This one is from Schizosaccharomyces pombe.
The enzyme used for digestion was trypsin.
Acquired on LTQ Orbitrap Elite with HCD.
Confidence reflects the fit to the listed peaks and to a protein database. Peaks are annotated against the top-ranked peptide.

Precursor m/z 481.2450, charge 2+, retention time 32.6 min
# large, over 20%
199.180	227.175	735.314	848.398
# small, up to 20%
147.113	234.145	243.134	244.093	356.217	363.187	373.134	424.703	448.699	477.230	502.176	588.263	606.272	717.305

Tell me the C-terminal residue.
Lysine, K.

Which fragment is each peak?
y1 (147.113) | y2 (234.145) | y3 (363.187) | y4 (477.230) | y5 (606.272) | y6 (735.314) | y7 (848.398) | y7(2+) (424.703) | b2 (227.175) | b3 (356.217) | y5-18 (588.263) | y6-18 (717.305) | a2 (199.180) | internal-LE (243.134) | internal-EN (244.093) | internal-EEN (373.134) | internal-EENE (502.176)

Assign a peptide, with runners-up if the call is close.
{"LLEENESK": "99%"}

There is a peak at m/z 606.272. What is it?
The peak at m/z 606.272 comes from y5, that is, the last 5 residues (ENESK), charge 1+.

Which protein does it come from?
Clathrin light chain (clc1, Q9USP6), residues 167 to 174.

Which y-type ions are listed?
y1, y2, y3, y4, y5, y6 and y7.

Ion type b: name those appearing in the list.
b2 and b3.